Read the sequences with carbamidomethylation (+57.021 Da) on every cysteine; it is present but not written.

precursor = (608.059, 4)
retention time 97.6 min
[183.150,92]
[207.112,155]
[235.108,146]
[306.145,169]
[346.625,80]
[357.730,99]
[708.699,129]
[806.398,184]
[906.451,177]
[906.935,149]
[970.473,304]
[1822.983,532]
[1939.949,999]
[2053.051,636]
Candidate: AAYALGASLGRYMENSLKEQEK (about even)
Neutral mass: 2428.207 Da
Interpreted peaks:
| m/z | ion |
|---|---|
| 207.112 | internal AY-CO |
| 235.108 | internal AY |
| 306.145 | b3 |
| 708.699 | y19 3+ |
| 806.398 | y13 2+ |
| 906.451 | y15 2+ |
| 970.473 | y17 2+ |
| 1939.949 | y17 |
| 2053.051 | y18 |

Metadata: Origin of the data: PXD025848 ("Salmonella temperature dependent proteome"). Source species: Salmonella enterica subsp. enterica serovar Typhimurium str. 14028S. Experimental condition: strain: 14028s (NCTC 12023); genotype: wild type; material: whole cell lysate; treatment: growth temperature 20 °C; medium: LB medium. Proteolytic enzyme: trypsin. For these measurements the instrument was Q Exactive.